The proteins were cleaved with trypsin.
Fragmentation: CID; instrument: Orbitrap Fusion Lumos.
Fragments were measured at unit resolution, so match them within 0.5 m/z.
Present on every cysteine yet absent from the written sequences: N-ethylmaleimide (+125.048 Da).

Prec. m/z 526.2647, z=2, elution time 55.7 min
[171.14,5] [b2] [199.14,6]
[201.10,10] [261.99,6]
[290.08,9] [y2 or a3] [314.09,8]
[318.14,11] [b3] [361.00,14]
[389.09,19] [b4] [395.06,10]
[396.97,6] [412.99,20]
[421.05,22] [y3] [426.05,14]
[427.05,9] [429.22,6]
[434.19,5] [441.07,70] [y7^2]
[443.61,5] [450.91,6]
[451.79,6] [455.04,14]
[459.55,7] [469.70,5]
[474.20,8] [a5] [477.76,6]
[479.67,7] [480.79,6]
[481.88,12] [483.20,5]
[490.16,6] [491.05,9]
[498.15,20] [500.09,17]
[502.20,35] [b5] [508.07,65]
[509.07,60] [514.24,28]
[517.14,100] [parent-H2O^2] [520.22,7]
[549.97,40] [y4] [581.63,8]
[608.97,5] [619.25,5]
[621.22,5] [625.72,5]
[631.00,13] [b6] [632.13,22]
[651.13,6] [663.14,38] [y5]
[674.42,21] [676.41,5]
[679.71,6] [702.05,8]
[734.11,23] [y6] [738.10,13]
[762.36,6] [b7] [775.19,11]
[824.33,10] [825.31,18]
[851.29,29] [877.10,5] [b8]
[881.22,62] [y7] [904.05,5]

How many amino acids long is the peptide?
9 residues.

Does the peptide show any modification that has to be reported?
No, none.

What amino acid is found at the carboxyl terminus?
R, that is, arginine.

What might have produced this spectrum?
1. AVFALEMDR - 0.99

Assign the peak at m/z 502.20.
m/z 502.20: b5, the first 5 residues (AVFAL), charge 1+.